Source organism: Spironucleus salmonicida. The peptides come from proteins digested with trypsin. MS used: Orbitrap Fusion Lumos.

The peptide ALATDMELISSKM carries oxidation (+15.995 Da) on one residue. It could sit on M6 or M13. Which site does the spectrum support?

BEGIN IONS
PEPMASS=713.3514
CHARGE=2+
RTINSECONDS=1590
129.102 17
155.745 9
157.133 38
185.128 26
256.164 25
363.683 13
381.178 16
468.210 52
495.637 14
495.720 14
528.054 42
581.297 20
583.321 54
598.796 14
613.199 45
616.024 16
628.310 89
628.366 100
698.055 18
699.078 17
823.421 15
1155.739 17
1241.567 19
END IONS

y3 at 381.178, y4 at 468.210 and y5 at 581.297 can be explained by M13 but not by M6. With the modification at M13, the peptide reads ALATDMELISSKM(+15.99).

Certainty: 99%
Fragment annotation: {"y3": 381.178, "y4": 468.210, "y5": 581.297, "y7": 823.421, "y11": 1241.567, "b2": 185.128, "b3": 256.164, "a2": 157.133}